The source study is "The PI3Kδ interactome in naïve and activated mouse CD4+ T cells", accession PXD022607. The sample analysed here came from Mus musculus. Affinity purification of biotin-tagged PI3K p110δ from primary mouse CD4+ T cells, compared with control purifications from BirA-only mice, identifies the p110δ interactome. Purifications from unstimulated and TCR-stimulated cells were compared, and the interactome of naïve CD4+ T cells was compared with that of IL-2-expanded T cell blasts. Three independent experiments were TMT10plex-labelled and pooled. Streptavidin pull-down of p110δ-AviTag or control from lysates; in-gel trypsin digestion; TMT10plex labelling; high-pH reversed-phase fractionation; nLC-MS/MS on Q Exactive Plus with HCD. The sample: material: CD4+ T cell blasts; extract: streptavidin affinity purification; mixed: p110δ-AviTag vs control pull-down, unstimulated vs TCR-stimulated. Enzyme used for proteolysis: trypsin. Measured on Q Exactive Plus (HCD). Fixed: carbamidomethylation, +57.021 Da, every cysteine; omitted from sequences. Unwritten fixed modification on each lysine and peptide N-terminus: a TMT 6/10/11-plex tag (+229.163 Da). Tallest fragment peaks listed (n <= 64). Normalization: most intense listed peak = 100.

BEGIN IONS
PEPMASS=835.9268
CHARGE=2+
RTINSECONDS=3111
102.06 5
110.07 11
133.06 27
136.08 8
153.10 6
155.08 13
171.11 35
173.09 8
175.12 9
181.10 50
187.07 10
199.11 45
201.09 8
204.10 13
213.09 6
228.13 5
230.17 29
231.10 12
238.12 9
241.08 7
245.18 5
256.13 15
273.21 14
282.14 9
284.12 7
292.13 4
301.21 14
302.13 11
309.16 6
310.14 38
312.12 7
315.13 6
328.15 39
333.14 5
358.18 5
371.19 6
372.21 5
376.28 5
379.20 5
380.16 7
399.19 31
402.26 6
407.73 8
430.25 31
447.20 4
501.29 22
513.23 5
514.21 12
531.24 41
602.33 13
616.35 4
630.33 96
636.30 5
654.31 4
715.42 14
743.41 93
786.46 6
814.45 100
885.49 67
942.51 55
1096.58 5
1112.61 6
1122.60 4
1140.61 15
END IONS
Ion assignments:
814.45,b6
630.33,b4
743.41,b5
885.49,b7
942.51,b8
181.10,int PT-H2O
199.11,int PT
531.24,y5
328.15,int PTE
310.14,int PTE-H2O
171.11,int PT-CO
399.19,int PTEA
430.25,b2
230.17,cleaved tag
133.06,y1
501.29,b3
256.13,int GPT
1140.61,b10
273.21,a1
301.21,b1
715.42,a5
204.10,y2
155.08,int GP
602.33,a4
514.21,y5-NH3
231.10,int TE
302.13,int TEA
187.07,y2-NH3
238.12,int GPT-H2O
201.09,int EA
173.09,int EA-CO
284.12,int TEA-H2O
1112.61,a10
213.09,int TE-H2O
402.26,a2
786.46,a6
315.13,y3-H2O
102.06,immonium E
513.23,y5-H2O
333.14,y3
1122.60,b10-H2O
Leading candidate: AEAELAAGPTPTEAN - probable, 90%
Formula: C68[13C]4H116N17[15N]O27
Matched intensity: 88%
Bonds covered: 12 of 14
Protein: Raftlin (Rftn1, Q6A0D4)
Position in protein: 540-554
Neutral mass: 1669.839 Da
Stretches of unproven order: P9-T10, P11-T12